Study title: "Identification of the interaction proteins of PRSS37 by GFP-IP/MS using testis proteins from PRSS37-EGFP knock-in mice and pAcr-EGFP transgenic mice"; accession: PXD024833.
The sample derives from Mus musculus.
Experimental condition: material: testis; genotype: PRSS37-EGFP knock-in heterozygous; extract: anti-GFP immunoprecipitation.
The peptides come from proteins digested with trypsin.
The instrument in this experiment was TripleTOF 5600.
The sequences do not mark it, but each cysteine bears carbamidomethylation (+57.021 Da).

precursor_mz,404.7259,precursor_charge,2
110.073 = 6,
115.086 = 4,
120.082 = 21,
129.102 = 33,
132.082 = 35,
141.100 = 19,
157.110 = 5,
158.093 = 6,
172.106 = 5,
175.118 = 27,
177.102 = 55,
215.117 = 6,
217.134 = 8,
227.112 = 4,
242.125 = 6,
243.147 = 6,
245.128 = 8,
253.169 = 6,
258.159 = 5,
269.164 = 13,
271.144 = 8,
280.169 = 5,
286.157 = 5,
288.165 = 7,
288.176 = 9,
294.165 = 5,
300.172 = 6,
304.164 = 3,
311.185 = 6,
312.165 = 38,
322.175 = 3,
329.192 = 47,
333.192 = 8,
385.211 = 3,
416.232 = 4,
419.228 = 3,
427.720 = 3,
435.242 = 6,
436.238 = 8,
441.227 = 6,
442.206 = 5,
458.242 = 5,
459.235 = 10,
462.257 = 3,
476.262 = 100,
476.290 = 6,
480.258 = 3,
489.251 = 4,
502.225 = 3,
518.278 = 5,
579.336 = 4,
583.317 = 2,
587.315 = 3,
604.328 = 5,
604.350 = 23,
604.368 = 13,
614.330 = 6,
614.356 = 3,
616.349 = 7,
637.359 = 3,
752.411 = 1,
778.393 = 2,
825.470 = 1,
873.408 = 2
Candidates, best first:
* RTAFASR, 0.80
Fragment ions:
110.073 = 6 (unassigned),
115.086 = 4 (unassigned),
120.082 = 21 (immonium F),
129.102 = 33 (unassigned),
132.082 = 35 (unassigned),
141.100 = 19 (unassigned),
157.110 = 5 (y1-H2O),
158.093 = 6 (y1-NH3),
172.106 = 5 (unassigned),
175.118 = 27 (y1),
177.102 = 55 (unassigned),
215.117 = 6 (unassigned),
217.134 = 8 (unassigned),
227.112 = 4 (unassigned),
242.125 = 6 (unassigned),
243.147 = 6 (unassigned),
245.128 = 8 (y2-NH3),
253.169 = 6 (unassigned),
258.159 = 5 (b2),
269.164 = 13 (unassigned),
271.144 = 8 (unassigned),
280.169 = 5 (unassigned),
286.157 = 5 (unassigned),
288.165 = 7 (unassigned),
288.176 = 9 (unassigned),
294.165 = 5 (unassigned),
300.172 = 6 (unassigned),
304.164 = 3 (unassigned),
311.185 = 6 (b3-H2O),
312.165 = 38 (b3-NH3),
322.175 = 3 (unassigned),
329.192 = 47 (b3),
333.192 = 8 (y3),
385.211 = 3 (unassigned),
416.232 = 4 (unassigned),
419.228 = 3 (unassigned),
427.720 = 3 (unassigned),
435.242 = 6 (unassigned),
436.238 = 8 (unassigned),
441.227 = 6 (unassigned),
442.206 = 5 (unassigned),
458.242 = 5 (b4-H2O),
459.235 = 10 (b4-NH3),
462.257 = 3 (unassigned),
476.262 = 100 (b4),
476.290 = 6 (unassigned),
480.258 = 3 (y4),
489.251 = 4 (unassigned),
502.225 = 3 (unassigned),
518.278 = 5 (unassigned),
579.336 = 4 (unassigned),
583.317 = 2 (unassigned),
587.315 = 3 (unassigned),
604.328 = 5 (unassigned),
604.350 = 23 (unassigned),
604.368 = 13 (unassigned),
614.330 = 6 (unassigned),
614.356 = 3 (unassigned),
616.349 = 7 (unassigned),
637.359 = 3 (unassigned),
752.411 = 1 (unassigned),
778.393 = 2 (unassigned),
825.470 = 1 (unassigned),
873.408 = 2 (unassigned)